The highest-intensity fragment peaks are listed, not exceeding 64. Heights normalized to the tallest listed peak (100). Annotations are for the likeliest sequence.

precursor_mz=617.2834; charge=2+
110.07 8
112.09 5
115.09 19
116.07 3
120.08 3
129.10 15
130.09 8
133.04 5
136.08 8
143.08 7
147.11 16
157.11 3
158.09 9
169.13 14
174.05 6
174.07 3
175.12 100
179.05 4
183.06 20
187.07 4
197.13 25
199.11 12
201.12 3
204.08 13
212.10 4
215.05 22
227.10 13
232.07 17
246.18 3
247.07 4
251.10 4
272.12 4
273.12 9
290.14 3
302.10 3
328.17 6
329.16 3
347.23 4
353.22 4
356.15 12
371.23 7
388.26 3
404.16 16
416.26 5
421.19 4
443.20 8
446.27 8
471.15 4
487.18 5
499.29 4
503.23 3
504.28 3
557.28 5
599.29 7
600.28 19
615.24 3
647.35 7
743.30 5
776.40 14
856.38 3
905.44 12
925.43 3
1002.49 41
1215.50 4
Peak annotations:
129.10: y1-H2O+
130.09: y1-NH3+
133.04: immonium C(cam)
147.11: y1+
204.08: a2+
232.07: b2+
356.15: int. PEE
371.23: y3-NH3+
388.26: y3+
487.18: int. PEEM
499.29: y4-NH3+
647.35: y5+
743.30: int. PEEMQQ
776.40: y6+
905.44: y7+
1002.49: y8+
Assignment: AC(cam)PEEMQQLK, very strong
Modified residues: carbamidomethylation on C2 | Molecular formula: C50H84N14O18S2 | Monoisotopic mass: 1232.5529 Da | Explained intensity: 30% | Bond coverage: 6 of 9 | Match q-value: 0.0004 | Precursor neutral mass: 1232.552 Da | Order taken from the database: A1-C2, M6-Q7, Q8-L9

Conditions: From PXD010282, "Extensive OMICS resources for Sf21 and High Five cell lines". Species listed for the study: Spodoptera frugiperda and Trichoplusia ni. Sample details: strain: Sf21; material: cells; extract: tryptic peptides, high pH reversed-phase prefractionated; method: MaxQuant Andromeda peak list, HCD FTMS. Cleaved with trypsin. The software merged each recognised isotope cluster into one peak at charge 1.